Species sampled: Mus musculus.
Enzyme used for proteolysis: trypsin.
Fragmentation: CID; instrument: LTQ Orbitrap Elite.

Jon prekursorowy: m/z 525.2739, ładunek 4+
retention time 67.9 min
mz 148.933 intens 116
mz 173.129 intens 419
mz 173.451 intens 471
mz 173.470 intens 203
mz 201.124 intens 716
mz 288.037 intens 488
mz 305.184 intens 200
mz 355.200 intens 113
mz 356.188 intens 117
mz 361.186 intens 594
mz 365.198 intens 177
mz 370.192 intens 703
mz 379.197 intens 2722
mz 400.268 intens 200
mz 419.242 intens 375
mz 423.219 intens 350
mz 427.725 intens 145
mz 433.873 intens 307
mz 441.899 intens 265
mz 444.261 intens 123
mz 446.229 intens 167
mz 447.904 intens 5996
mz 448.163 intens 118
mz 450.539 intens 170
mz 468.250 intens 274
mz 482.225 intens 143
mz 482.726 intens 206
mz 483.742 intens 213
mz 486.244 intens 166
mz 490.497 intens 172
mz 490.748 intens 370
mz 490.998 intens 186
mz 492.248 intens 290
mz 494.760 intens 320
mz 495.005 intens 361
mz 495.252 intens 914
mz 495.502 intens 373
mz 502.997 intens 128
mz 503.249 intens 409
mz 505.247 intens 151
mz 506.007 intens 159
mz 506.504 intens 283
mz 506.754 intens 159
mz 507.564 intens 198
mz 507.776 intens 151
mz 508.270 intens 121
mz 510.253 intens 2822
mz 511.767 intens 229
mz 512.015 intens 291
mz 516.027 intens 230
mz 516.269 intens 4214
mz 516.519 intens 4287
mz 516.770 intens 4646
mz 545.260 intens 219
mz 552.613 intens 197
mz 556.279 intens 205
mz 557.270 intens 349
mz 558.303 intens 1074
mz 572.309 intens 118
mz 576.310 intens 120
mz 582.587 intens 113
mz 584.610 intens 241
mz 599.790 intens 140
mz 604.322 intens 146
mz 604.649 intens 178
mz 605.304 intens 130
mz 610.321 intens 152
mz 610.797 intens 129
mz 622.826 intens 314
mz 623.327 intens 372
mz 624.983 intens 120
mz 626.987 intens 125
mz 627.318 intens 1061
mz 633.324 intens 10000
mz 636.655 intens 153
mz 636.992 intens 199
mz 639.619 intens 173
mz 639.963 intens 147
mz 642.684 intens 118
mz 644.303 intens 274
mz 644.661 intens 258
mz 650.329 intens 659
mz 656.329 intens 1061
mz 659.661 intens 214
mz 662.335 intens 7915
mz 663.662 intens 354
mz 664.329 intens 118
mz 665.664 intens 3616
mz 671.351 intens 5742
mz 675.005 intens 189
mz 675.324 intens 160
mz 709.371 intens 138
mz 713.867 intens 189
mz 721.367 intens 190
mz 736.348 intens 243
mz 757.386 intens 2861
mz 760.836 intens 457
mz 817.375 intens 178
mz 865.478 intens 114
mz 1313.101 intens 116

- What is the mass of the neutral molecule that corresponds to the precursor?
  Subtract 1.00728 from the m/z and multiply the result by 4: 2097.066 Da.

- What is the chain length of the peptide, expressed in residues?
  A total of 18 residues.

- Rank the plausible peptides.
  LSSRPSEPETNLNSWPRK (confidence 99%)

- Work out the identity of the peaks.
  y3 400.268, y8^2 507.776, y9^2 558.303, y10^2 622.826, y11^2 671.351, y11^3 447.904, y16^3 633.324, y17^3 662.335, b2 201.124, b4 444.261, b7 757.386, b7^2 379.197, b8^2 427.725, b9^2 492.248, b11^2 599.790, b12^2 656.329, b7-H2O^2 370.192, a2 173.129, y10^2 isotope 623.327

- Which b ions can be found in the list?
  b2, b4, b7, b8, b9, b11 and b12.

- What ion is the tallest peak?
  The m/z 633.324 peak is y16^3, meaning the last 16 residues (SRPSEPETNLNSWPRK), charge 3+.

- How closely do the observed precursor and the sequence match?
  Compared with the calculated m/z (525.2724), the error amounts to +2.9 ppm.